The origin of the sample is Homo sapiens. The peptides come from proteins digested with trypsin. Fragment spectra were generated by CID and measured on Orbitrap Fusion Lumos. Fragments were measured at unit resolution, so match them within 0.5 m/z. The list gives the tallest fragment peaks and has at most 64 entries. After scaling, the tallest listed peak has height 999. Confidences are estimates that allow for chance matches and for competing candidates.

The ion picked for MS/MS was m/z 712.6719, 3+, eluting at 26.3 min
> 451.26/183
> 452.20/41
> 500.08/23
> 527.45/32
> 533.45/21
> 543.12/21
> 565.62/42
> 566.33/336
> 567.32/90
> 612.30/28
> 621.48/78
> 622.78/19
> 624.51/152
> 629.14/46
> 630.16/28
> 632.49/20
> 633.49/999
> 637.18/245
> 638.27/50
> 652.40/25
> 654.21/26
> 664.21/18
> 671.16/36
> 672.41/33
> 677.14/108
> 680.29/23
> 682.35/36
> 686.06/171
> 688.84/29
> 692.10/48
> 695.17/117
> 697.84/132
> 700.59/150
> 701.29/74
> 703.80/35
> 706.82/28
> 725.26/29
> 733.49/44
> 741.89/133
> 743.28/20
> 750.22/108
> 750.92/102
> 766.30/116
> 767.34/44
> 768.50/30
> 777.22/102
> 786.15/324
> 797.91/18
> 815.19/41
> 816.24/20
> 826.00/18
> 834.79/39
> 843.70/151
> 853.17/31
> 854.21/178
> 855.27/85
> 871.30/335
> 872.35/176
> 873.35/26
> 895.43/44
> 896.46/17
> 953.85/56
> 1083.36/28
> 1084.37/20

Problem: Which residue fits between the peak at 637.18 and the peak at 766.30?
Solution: A gap of 129.12 fits glutamate (E), residue mass 129.04.

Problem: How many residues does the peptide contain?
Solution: 16 residues long.

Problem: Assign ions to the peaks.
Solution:
mz,ion
451.26,y1
452.20,y1+i
543.12,b4
566.33,y2
567.32,y2+i
633.49,y9^2
637.18,y3
638.27,y3+i
654.21,b5-NH3
671.16,b5
686.06,b12^2
697.84,y10^2
733.49,y11^2
750.22,b13^2
766.30,y4
767.34,y4+i
777.22,b14-NH3^2 or b14-H2O^2
786.15,b14^2
843.70,b15^2
854.21,b7-NH3
855.27,b7-NH3+i
871.30,b7
872.35,b7+i
895.43,y5
896.46,y5+i
1083.36,b9
1084.37,b9+i

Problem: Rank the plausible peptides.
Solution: QREEQAEPDGTEEADK[+304.2071]
Probability: 99%

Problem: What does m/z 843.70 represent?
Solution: What appears at m/z 843.70 is b15^2, namely the first 15 residues (QREEQAEPDGTEEAD), charge 2+.

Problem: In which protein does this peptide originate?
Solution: Myosin-7 (MYH7, P12883), residues 368 to 383.

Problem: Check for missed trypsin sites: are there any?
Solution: Yes: after R2 (1 in all).